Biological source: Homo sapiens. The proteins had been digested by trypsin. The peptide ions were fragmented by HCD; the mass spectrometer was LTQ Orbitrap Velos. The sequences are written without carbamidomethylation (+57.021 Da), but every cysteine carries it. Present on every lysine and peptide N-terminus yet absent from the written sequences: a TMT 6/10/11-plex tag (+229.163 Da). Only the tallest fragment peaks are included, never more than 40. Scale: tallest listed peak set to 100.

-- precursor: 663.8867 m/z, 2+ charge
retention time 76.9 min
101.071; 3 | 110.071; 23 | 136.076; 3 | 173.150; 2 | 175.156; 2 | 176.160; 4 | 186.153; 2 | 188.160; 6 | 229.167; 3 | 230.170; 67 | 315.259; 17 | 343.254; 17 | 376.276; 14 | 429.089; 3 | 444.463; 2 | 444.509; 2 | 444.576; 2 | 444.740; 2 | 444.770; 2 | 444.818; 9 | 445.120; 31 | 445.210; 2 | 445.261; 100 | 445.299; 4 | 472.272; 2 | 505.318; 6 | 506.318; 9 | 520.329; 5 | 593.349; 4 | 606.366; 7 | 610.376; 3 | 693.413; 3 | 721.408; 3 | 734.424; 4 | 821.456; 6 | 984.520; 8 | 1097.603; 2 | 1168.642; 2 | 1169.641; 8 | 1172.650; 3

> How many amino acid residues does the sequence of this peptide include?
Residue count: 7.

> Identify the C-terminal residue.
Lysine (K)

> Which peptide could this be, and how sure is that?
{"IYSQTEK": "99%"}

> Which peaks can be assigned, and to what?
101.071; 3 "Imm-Q" | 110.071; 23 "unassigned" | 136.076; 3 "Imm-Y" | 173.150; 2 "unassigned" | 175.156; 2 "unassigned" | 176.160; 4 "unassigned" | 186.153; 2 "unassigned" | 188.160; 6 "unassigned" | 229.167; 3 "unassigned" | 230.170; 67 "whole tag" | 315.259; 17 "a1" | 343.254; 17 "b1" | 376.276; 14 "y1" | 429.089; 3 "unassigned" | 444.463; 2 "unassigned" | 444.509; 2 "unassigned" | 444.576; 2 "unassigned" | 444.740; 2 "unassigned" | 444.770; 2 "unassigned" | 444.818; 9 "unassigned" | 445.120; 31 "unassigned" | 445.210; 2 "unassigned" | 445.261; 100 "unassigned" | 445.299; 4 "unassigned" | 472.272; 2 "unassigned" | 505.318; 6 "y2" | 506.318; 9 "b2" | 520.329; 5 "unassigned" | 593.349; 4 "b3" | 606.366; 7 "y3" | 610.376; 3 "unassigned" | 693.413; 3 "a4" | 721.408; 3 "b4" | 734.424; 4 "y4" | 821.456; 6 "y5" | 984.520; 8 "y6" | 1097.603; 2 "unassigned" | 1168.642; 2 "unassigned" | 1169.641; 8 "unassigned" | 1172.650; 3 "unassigned"

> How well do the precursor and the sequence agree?
-0.6 ppm, based on a calculated m/z of 663.8871.